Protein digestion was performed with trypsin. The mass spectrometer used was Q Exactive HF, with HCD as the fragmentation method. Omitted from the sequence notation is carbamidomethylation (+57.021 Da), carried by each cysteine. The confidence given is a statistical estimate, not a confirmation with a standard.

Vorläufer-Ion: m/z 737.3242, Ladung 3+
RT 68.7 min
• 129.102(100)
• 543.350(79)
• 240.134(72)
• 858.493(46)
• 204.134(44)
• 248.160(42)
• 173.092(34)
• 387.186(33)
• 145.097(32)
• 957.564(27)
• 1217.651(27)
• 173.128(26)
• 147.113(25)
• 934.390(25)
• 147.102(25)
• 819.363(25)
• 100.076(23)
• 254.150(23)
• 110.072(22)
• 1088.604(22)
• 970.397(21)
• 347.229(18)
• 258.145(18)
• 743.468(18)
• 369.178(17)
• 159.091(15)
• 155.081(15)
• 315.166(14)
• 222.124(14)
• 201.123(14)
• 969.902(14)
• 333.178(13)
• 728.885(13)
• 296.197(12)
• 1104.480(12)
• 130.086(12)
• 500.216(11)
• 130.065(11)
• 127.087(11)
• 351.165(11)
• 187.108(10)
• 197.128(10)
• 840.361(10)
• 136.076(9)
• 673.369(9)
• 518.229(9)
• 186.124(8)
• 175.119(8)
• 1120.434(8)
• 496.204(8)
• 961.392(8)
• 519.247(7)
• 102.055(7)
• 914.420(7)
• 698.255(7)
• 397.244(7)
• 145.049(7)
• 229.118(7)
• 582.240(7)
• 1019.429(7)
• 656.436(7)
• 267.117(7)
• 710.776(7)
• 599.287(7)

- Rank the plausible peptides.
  {"ATVSGDHWDHGLN(+0.98)GENWEGK": "very high"}

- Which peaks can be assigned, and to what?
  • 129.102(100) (y1-H2O)
• 543.350(79) (?)
• 240.134(72) (?)
• 858.493(46) (?)
• 204.134(44) (y2)
• 248.160(42) (?)
• 173.092(34) (b2)
• 387.186(33) (?)
• 145.097(32) (a2)
• 957.564(27) (?)
• 1217.651(27) (?)
• 173.128(26) (?)
• 147.113(25) (y1)
• 934.390(25) (y8)
• 147.102(25) (?)
• 819.363(25) (y7)
• 100.076(23) (?)
• 254.150(23) (b3-H2O)
• 110.072(22) (immonium H)
• 1088.604(22) (?)
• 970.397(21) (y17(2+) 13C)
• 347.229(18) (?)
• 258.145(18) (?)
• 743.468(18) (?)
• 369.178(17) (?)
• 159.091(15) (immonium W)
• 155.081(15) (b2-H2O)
• 315.166(14) (y3-H2O)
• 222.124(14) (?)
• 201.123(14) (?)
• 969.902(14) (y17(2+))
• 333.178(13) (y3)
• 728.885(13) (?)
• 296.197(12) (?)
• 1104.480(12) (y10)
• 130.086(12) (y1-NH3)
• 500.216(11) (?)
• 130.065(11) (?)
• 127.087(11) (?)
• 351.165(11) (?)
• 187.108(10) (y2-NH3)
• 197.128(10) (?)
• 840.361(10) (y14(2+))
• 136.076(9) (?)
• 673.369(9) (?)
• 518.229(9) (?)
• 186.124(8) (y2-H2O)
• 175.119(8) (?)
• 1120.434(8) (?)
• 496.204(8) (?)
• 961.392(8) (y17-NH3(2+))
• 519.247(7) (y4)
• 102.055(7) (immonium E)
• 914.420(7) (?)
• 698.255(7) (?)
• 397.244(7) (?)
• 145.049(7) (?)
• 229.118(7) (?)
• 582.240(7) (b11(2+))
• 1019.429(7) (y18(2+))
• 656.436(7) (?)
• 267.117(7) (?)
• 710.776(7) (?)
• 599.287(7) (?)

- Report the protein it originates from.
  Carbonic anhydrase 1 (CAH1, P20507), residues 33 to 52.

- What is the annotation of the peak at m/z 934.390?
  Ion y8 is the peak at m/z 934.390: the last 8 residues (NGENWEGK), charge 1+.

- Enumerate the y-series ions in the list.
  y1, y2, y3, y4, y7, y8, y10, y14, y17 and y18.